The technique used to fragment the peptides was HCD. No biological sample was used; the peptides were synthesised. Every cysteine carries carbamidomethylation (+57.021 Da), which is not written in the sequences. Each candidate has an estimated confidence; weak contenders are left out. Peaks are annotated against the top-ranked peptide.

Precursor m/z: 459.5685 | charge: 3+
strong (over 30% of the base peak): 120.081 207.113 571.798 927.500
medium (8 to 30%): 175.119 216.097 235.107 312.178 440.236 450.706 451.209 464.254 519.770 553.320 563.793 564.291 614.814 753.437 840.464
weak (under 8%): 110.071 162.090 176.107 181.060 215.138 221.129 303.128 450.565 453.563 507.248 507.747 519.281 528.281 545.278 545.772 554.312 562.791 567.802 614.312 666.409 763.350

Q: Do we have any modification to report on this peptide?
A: None.

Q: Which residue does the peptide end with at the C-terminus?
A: Residue: arginine (R).

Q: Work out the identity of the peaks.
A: 175.12 y1, 312.18 y2, 440.24 y3, 553.32 y4, 666.41 y5, 753.44 y6, 840.46 y7, 927.50 y8, 464.25 y8++, 528.28 y9++, 571.80 y10++, 235.11 b2, 519.28 y9-H2O++, 519.77 y9-NH3++, 562.79 y10-H2O++, 207.11 a2, 453.56 prec-H2O+++, 216.10 internal SQ, 303.13 internal SQS, 110.07 immonium H, 120.08 immonium F

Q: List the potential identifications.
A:
1) SFSQSSSLIQHR - near certain

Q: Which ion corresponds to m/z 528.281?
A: At m/z 528.281: y9++, corresponding to the last 9 residues (QSSSLIQHR), charge 2+.

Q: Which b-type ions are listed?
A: b2.

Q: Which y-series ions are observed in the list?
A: y1, y2, y3, y4, y5, y6, y7, y8, y9 and y10.